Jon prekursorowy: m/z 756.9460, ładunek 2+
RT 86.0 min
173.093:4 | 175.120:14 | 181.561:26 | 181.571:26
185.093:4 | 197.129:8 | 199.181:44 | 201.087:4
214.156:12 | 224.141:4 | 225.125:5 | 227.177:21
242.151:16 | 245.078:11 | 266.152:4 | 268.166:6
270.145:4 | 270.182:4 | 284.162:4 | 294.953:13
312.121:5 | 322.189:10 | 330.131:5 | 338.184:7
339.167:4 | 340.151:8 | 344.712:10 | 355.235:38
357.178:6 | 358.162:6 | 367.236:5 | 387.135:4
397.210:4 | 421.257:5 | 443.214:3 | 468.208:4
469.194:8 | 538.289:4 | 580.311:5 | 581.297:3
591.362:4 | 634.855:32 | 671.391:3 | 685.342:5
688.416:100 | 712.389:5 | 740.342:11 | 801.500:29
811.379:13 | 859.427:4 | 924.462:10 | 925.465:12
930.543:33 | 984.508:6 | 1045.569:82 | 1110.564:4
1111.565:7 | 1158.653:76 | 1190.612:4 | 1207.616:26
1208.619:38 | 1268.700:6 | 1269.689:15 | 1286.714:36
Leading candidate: LIQLDELPK(+42.01)VFR
Probability correct: 0.99
Alternative assignments: -
Matched intensity: 67%
Backbone bonds with an ion: 10 of 11
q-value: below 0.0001
Organism: Saccharomyces cerevisiae
Precursor neutral mass: 1511.877 Da
Ion assignments: [(175.120, "y1+"), (199.181, "a2+"), (214.156, "IQ-CO internal"), (227.177, "b2+"), (242.151, "IQ internal"), (245.078, "DE internal"), (268.166, "PK(+42.01) internal"), (270.182, "K(+42.01)V internal"), (322.189, "y2+"), (340.151, "LDE-H2O internal"), (355.235, "b3+"), (357.178, "QLD internal"), (358.162, "LDE internal"), (367.236, "PK(+42.01)V internal"), (421.257, "y3+"), (591.362, "y4+"), (634.855, "y10-H2O++"), (671.391, "y5-NH3+"), (688.416, "y5+"), (712.389, "b6+"), (801.500, "y6+"), (930.543, "y7+"), (1045.569, "y8+"), (1158.653, "y9+"), (1268.700, "y10-H2O+"), (1269.689, "y10-NH3+"), (1286.714, "y10+")]
Likely interfering peptide: EAELLEQM(+15.99)VPSVLAC(+57.02)LEYR (3+, m/z 756.05): b2+ 201.087, b3+ 330.131, y2+ 338.184, b4+ 443.214, y4+ 580.311, b6+ 685.342, y5+ 740.342, y6+ 811.379, y7+ 924.462, y9+ 1110.564, y10+ 1207.616

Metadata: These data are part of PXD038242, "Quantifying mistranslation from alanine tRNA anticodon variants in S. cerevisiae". This sample is of Saccharomyces cerevisiae origin. The sample: material: cells; medium: medium lacking leucine and uracil. enzyme=trypsin. Precursors were fragmented using HCD; instrument: Orbitrap Eclipse.